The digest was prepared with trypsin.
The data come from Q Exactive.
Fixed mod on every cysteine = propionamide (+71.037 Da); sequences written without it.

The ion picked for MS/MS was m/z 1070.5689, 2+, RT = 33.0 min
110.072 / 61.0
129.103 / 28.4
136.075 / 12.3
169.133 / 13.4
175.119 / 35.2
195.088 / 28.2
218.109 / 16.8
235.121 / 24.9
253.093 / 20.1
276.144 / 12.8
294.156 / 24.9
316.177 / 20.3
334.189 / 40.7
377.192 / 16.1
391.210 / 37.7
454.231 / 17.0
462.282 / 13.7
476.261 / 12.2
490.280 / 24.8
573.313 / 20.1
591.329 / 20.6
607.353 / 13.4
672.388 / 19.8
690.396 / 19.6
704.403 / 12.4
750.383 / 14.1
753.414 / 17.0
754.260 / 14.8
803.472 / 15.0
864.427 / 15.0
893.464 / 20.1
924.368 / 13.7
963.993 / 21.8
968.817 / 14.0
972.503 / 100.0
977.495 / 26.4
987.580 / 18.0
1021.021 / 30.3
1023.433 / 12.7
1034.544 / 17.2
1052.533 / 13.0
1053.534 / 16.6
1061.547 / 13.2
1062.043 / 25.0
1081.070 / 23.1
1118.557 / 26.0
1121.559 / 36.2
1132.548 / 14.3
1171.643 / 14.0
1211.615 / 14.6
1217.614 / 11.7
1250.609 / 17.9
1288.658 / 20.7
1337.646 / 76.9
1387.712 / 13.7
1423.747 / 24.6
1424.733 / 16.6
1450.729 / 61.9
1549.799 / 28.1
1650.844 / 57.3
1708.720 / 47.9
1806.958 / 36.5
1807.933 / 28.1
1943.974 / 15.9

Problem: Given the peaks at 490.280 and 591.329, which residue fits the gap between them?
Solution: The distance between the peaks is 101.049, which fits the residue mass of threonine (T), 101.048.

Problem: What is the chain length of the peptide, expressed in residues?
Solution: Peptide length = 20 residues.

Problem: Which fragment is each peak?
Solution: {"110.072": "imm(H)", "136.075": "imm(Y)", "169.133": "a2", "175.119": "y1", "195.088": "int HG", "235.121": "int PH", "294.156": "int HGV", "316.177": "b3-H2O", "334.189": "b3", "391.210": "b4", "462.282": "a5", "490.280": "b5", "573.313": "b6-H2O", "591.329": "b6", "672.388": "b7-H2O", "690.396": "b7", "750.383": "y6", "803.472": "b8", "864.427": "y7", "963.993": "y18-NH3^2", "972.503": "y18^2", "1021.021": "y19^2", "1034.544": "y9", "1061.547": "prec-H2O^2", "1062.043": "prec-NH3^2", "1121.559": "y10", "1250.609": "y11", "1337.646": "y12", "1450.729": "y13", "1549.799": "y14", "1650.844": "y15", "1806.958": "y17", "1943.974": "y18"}

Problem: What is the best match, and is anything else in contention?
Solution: VPHGVTVISESGINNYGQIR [0.90]
Looks chimeric with: HDGEAEDVAVALNEQYQPR/2 at m/z 1071.00, with b2 253.093, b7 754.260, b9 924.368, b10 1023.433, y9 1118.557, y11 1288.658